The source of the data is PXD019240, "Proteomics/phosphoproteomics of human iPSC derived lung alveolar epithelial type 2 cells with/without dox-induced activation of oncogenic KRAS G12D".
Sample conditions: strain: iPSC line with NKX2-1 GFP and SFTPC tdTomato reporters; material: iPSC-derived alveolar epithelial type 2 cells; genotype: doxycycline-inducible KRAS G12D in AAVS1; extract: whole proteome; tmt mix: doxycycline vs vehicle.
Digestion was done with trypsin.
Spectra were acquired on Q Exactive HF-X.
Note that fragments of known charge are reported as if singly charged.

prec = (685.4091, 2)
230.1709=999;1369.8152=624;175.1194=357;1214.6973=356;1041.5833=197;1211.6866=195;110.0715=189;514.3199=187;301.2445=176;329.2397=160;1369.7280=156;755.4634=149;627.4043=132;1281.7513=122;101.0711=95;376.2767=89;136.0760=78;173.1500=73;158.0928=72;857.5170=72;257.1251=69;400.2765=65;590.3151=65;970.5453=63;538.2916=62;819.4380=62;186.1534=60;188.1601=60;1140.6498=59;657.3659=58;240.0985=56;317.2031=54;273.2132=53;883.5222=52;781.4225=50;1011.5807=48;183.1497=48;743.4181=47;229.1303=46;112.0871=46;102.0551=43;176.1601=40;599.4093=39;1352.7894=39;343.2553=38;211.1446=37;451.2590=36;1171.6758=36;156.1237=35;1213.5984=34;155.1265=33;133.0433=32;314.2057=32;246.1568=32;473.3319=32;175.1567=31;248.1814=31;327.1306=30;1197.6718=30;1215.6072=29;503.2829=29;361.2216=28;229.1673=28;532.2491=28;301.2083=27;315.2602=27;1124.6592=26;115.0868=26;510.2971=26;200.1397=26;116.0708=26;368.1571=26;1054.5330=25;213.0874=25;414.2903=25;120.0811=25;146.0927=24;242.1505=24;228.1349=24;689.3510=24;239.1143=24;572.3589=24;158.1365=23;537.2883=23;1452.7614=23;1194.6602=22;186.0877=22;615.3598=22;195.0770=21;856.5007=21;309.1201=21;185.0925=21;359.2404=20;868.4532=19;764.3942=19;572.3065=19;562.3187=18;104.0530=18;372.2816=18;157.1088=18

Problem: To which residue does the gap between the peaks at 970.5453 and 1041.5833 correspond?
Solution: The distance between the peaks is 71.0380, which fits the residue mass of alanine (A), 71.0371.

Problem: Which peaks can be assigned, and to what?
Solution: y1 +R (175.1194); y2 +A (246.1568); y3 +L (359.2404); y5 +QQ (615.3598); y6 +Q (743.4181); y7 +I (856.5007); y8 +N (970.5453); y9 +A (1041.5833); b1 +[TMT6plex]-V (329.2397); b2 +A (400.2765); b3 +N (514.3199); b4 +I (627.4043); b5 +Q (755.4634); b6 +Q (883.5222); b7 +Q (1011.5807); b8 +L (1124.6592); y1-18 (157.1088); y1-17 (158.0928); y2-17 (229.1303); a1 (301.2445); a2 (372.2816); a4 (599.4093); p (1369.8152); Q immonium (101.0711); R-17 immonium (112.0871); cleaved tag (230.1709)

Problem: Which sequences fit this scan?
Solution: [TMT6plex]-VANIQQQLAR - 99%

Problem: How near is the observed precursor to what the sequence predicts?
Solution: That is an error of -0.3 ppm, since the calculated m/z is 685.4093.

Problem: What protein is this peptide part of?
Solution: Protein WWC3 (WWC3, Q9ULE0), residues 369 to 378.